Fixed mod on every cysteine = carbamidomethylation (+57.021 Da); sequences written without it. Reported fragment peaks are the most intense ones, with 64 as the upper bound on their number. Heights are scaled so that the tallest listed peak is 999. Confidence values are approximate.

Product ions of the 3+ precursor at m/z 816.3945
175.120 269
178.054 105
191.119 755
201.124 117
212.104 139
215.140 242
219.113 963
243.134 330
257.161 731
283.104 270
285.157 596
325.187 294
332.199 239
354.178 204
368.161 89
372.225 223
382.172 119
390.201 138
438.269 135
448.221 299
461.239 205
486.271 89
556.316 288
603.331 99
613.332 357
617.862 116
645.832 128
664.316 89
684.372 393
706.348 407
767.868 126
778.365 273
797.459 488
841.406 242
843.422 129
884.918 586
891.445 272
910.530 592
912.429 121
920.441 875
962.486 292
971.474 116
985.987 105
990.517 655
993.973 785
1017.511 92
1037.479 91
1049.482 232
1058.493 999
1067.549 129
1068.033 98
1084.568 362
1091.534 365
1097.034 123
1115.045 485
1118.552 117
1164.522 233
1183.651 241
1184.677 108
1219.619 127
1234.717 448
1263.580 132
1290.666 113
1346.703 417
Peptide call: AFIEFASFEDAKEALNSCNKR
Reliability: very high
Modified residues: only the fixed ones | Elemental formula: C107H163N29O35S | Error: +1.2 ppm | Explained intensity: 48% | Backbone bonds with an ion: 15 of 20 | Source protein: Nucleolin (NCL, P19338) | Species: Homo sapiens | Neutral mass: 2446.162 Da
Peak assignments:
175.12,y1
664.32,y5
778.37,y6
891.45,y7
962.49,y8
1091.53,y9
1219.62,y10
1290.67,y11
645.83,y11++
767.87,y13++
841.41,y14++
884.92,y15++
920.44,y16++
993.97,y17++
1058.49,y18++
1115.05,y19++
219.11,b2
332.20,b3
461.24,b4
1049.48,y18-H2O++
191.12,a2
215.14,internal IE-CO
243.13,internal IE
390.20,internal FIE

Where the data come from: The sample was obtained from Homo sapiens. Fragmentation | HCD.